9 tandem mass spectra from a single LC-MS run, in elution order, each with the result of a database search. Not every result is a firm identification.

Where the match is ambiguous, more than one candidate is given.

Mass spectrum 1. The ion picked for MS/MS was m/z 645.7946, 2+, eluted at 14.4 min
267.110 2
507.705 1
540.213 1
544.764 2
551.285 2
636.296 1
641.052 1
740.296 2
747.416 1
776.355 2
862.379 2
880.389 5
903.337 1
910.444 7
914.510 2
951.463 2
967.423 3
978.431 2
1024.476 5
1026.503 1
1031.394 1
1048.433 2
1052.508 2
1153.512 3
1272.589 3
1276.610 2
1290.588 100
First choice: HENPFDM[Dioxidation]QIK (prob. 40%); else other (prob. 60%)
Assignments: 1290.588: precursor | 910.444: y7 | 1024.476: y8 | 1153.512: y9 | 267.110: b2 | 740.296: b6 | 551.285: y4 | 1031.394: b8 | 903.337: b7

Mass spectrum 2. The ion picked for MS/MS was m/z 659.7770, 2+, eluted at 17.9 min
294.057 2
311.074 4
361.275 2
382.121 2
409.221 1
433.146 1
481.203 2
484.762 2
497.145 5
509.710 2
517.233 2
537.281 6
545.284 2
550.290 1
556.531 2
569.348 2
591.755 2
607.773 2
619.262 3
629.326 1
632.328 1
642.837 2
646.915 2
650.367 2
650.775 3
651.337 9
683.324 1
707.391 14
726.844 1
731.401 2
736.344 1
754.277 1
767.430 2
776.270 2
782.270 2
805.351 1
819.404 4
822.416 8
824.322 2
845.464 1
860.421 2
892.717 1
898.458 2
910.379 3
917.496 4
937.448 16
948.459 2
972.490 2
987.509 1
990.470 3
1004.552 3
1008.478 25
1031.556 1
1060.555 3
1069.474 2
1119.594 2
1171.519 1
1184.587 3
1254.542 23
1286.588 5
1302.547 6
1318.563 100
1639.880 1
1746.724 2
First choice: M[Oxidation]M[Dioxidation]ADDGLQSFR (prob. 90%)
Molecular formula: C52H83N15O21S2
Precursor mass error: +4.9 ppm
Protein: Beta-glucosidase (L917_09274, W2L4R6)
Assignments: 1008.478: y9 | 937.448: y8 | 707.391: y6 | 822.416: y7 | 537.281: y4 | 497.145: b4 | 311.074: b2 | 990.470: y9-H2O | 650.775: precursor-H2O++ | 650.367: y5 | 782.270: b7 | 1171.519: y10 | 754.277: a7 | 409.221: y3

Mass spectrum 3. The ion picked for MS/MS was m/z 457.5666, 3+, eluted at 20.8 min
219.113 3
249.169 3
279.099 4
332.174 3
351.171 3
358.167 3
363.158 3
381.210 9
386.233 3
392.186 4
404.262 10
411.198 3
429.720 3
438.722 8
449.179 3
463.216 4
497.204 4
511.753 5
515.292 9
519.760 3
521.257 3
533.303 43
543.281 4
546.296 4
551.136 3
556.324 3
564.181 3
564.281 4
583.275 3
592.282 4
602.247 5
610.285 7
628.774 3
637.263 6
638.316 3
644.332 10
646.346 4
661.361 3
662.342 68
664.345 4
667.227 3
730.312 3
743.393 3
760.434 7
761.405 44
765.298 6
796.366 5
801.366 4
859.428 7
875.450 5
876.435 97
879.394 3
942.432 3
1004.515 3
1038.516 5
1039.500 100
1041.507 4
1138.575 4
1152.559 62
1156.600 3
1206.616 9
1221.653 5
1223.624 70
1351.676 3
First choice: FALYDVEEQ[Deamidated]KK (prob. 90%)
Molecular formula: C63H95N13O21
Precursor mass error: +1.0 ppm
Assignments: 1039.500: y8 | 876.435: y7 | 1223.624: y10 | 662.342: y5 | 1152.559: y9 | 761.405: y6 | 533.303: y4 | 644.332: y5-H2O | 381.210: y6++ | 515.292: y4-H2O | 1206.616: y10-NH3 | 438.722: y7++ | 610.285: b5 | 592.282: b5-H2O | 392.186: int. LYD | 279.099: int. YD | 429.720: y7-H2O++ | 743.393: y6-H2O | 219.113: b2

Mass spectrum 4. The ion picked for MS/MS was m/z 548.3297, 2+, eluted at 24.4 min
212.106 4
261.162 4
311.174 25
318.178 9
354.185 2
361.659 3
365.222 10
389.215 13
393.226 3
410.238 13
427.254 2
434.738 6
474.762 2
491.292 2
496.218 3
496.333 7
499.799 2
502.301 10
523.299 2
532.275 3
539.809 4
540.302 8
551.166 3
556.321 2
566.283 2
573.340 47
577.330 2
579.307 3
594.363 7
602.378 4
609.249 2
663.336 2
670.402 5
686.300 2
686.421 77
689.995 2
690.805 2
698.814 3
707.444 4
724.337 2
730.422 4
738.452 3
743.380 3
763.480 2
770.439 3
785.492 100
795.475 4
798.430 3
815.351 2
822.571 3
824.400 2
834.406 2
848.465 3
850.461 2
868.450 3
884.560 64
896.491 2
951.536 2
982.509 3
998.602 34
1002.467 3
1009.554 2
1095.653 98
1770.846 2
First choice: PNVVIALAGNK (prob. 99%)
Molecular formula: C49H86N14O14
Precursor mass error: +0.0 ppm
Assignments: 785.492: y8 | 1095.653: precursor | 686.421: y7 | 884.560: y9 | 573.340: y6 | 998.602: y10 | 311.174: b3 | 410.238: b4 | 389.215: y4 | 502.301: y5 | 318.178: y3 | 594.363: b6 | 212.106: b2 | 707.444: b7 | 499.799: y10++ | 577.330: b6-NH3 | 491.292: y10-NH3++

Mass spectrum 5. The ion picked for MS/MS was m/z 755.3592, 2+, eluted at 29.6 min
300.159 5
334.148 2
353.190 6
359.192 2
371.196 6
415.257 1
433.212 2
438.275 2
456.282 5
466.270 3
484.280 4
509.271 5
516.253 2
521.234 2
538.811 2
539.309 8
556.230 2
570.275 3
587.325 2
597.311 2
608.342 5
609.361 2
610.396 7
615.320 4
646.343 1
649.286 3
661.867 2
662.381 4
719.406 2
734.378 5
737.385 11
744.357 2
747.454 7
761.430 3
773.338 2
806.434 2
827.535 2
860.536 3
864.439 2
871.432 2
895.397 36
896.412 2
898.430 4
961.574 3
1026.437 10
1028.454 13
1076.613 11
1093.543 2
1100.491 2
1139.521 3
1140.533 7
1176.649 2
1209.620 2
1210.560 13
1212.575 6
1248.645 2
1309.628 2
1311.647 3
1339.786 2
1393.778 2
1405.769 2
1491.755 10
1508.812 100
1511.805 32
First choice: EAVALM[Oxidation]C[Carbamidomethyl]E[Dehydrated]VQAYK (prob. 40%); else other (prob. 60%)
Assignments: 1210.560: y10 | 1026.437: y8 | 371.196: b4 | 608.342: y5 | 456.282: a5 | 509.271: y4 | 300.159: b3 | 484.280: b5 | 1139.521: y9 | 466.270: b5-H2O | 570.275: y9++ | 1309.628: y11 | 773.338: b7-H2O

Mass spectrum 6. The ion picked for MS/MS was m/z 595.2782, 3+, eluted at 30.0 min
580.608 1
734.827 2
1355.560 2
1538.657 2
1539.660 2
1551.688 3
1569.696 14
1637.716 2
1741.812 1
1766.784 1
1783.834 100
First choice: TITLDVEPSDSIDNVK with a calcium ion in place of two protons (+37.947 Da); the site is not settled (prob. 40%); else other (prob. 60%)
Assignments: 1783.834: precursor | 1569.696: y14 | 1551.688: y14-H2O | 1539.660: b14 isotope | 734.827: y13++ | 1538.657: b14 | 1637.716: b15 | 1355.560: y12

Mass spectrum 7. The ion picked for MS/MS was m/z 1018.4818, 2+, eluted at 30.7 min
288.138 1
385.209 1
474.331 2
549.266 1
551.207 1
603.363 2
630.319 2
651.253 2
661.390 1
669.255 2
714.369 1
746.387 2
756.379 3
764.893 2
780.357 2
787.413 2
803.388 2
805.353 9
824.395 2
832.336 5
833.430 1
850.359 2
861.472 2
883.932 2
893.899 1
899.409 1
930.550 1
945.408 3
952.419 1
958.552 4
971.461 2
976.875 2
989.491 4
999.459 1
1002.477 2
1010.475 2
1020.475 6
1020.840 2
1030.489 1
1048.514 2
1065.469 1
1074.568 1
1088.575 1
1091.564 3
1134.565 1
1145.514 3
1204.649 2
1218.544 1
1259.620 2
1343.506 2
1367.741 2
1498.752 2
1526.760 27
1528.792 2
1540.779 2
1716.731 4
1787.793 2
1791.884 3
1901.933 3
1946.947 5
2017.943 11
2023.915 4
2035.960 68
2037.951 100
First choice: YSSEAMYLTENSGQ[Deamidated]TLIK (prob. 60%); else YSSEAMYLTEN[Deamidated]SGQTLIK (prob. 25%); else other (prob. 15%)
Localization is not certain.
Protein: Uridine kinase (AM587_10009335, W2JTM8)
Assignments for the first candidate: 2035.960: precursor | 1091.564: y10 | 945.408: b8 | 1204.649: y11 | 861.472: y8 | 651.253: b6-H2O | 669.255: b6 | 474.331: y4 | 1498.752: y13

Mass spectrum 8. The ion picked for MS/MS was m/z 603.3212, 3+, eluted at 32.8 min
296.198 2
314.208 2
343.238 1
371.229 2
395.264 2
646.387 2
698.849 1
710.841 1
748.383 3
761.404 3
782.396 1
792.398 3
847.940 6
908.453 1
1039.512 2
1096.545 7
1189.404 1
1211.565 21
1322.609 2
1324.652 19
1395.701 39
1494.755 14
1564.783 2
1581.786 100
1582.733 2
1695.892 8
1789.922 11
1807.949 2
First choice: LLSVAIN[Deamidated]GMFDKEELK (prob. 99%)
Molecular formula: C81H134N18O26S
Precursor mass error: -1.1 ppm
Protein: Isoamyl acetate-hydrolyzing esterase 1 (AM587_10006427, W2MNL8)
Assignments: 1581.786: y14 | 1395.701: y12 | 1211.565: y10 | 1324.652: y11 | 1494.755: y13 | 1096.545: y9 | 847.940: y15++ | 761.404: y6 | 314.208: b3 | 1807.949: precursor | 395.264: b4-H2O | 646.387: y5 | 1039.512: y8 | 371.229: y3-H2O | 296.198: b3-H2O | 782.396: y14-H2O++

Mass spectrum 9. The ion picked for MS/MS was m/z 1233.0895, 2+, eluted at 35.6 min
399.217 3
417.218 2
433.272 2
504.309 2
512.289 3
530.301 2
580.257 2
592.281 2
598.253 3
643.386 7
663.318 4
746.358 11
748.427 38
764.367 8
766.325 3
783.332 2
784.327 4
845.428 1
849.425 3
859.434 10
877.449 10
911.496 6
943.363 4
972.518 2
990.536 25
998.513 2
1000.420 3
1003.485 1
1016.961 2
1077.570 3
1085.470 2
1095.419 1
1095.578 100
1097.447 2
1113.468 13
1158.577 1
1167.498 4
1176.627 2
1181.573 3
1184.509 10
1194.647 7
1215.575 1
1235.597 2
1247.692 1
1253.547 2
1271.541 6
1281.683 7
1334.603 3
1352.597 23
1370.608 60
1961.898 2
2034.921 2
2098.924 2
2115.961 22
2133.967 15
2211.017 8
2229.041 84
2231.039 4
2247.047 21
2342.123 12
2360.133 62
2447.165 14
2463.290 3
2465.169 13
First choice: EENGPAGQC[Carbamidomethyl]GIASVPSYPFATLIS (prob. 99%)
Molecular formula: C108H165N27O37S
Precursor mass error: +2.6 ppm
Assignments: 1095.578: y10 | 2229.041: b22-H2O | 2360.133: b23 | 1370.608: b14 | 748.427: y7 | 1352.597: b14-H2O | 2115.961: b21-H2O | 2247.047: b22 | 2133.967: b21 | 1113.468: b11 | 2465.169: precursor | 2342.123: b23-H2O | 1184.509: b12 | 1194.647: y11 | 643.386: int. PFATLI | 1281.683: y12 | 1271.541: b13 | 911.496: y8 | 663.318: int. PSYPFA | 943.363: b9 | 598.253: b6 | 1077.570: y10-H2O | 1961.898: b19 | 417.218: int. PFAT | 1176.627: y11-H2O | 1085.470: a11 | 433.272: y4 | 504.309: y5 | 783.332: b8 | 592.281: int. PSYPF | 530.301: int. PFATL

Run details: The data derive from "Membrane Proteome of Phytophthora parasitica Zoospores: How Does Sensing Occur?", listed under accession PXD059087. Species: Phytophthora nicotianae. Digestion enzyme: trypsin. The measurements were made on timsTOF Pro.